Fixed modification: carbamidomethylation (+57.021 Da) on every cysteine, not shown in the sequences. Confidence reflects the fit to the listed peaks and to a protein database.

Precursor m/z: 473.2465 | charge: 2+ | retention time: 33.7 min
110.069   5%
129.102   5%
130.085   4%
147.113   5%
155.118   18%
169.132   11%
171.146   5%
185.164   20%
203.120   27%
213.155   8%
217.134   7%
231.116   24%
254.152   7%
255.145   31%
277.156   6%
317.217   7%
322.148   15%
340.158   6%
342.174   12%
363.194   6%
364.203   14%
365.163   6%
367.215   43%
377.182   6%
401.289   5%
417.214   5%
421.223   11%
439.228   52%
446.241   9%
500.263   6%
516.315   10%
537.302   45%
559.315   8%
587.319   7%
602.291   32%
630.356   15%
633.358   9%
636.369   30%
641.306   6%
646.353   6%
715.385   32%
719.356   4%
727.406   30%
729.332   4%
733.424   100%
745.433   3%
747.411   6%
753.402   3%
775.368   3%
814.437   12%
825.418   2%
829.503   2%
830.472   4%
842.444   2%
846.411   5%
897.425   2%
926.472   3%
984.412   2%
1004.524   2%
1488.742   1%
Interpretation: VMLYPSHV
Est. probability: 99%
Elemental formula: C44H68N10O11S
Calculated monoisotopic mass: 944.4790 Da
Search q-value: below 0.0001
Neutral mass: 944.478 Da
Residues the ladder does not order: H7-V8
Matched peaks:
y4+	439.228
y6+	715.385
y5+	602.291
y2+	255.145
a2+	203.120
b2+	231.116
internal PSH	322.148
y3+	342.174
y4-H2O+	421.223
imm(H)	110.069
y7+	846.411

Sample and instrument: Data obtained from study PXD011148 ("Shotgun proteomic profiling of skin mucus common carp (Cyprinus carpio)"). Taxonomy: Cyprinus carpio. Enzyme used for proteolysis: trypsin. Recorded on TripleTOF 5600.